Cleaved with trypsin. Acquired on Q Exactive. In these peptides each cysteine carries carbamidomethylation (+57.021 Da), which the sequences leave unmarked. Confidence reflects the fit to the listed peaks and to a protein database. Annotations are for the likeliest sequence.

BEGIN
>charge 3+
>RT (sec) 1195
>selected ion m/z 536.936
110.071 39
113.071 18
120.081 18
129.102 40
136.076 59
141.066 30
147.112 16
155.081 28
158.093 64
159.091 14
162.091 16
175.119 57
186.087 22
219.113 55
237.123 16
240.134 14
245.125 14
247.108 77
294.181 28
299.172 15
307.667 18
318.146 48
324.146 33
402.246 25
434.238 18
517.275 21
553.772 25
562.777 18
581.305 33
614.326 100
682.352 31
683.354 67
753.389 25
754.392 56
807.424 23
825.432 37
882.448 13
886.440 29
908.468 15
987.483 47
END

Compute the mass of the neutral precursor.
Applying (m/z − 1.00728) × 3 yields 1607.786 Da.

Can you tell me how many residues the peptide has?
It has 14 residues.

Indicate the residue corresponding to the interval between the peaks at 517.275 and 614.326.
The residue mass of proline (P) is 97.053, which matches the gap of 97.051.

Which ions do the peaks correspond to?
{"175.119": "y1 +R", "402.246": "y3 +QV", "517.275": "y4 +D", "614.326": "y5 +P", "307.667": "y5^2", "886.440": "y8 +GNT", "987.483": "y9 +T", "562.777": "y10^2 +H", "186.087": "b2 +NA", "299.172": "b3 +L", "553.772": "y10-H2O^2", "158.093": "a2", "110.071": "immonium H", "159.091": "immonium W"}

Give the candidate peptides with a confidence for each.
* NALWHTGNTPDQVR 99%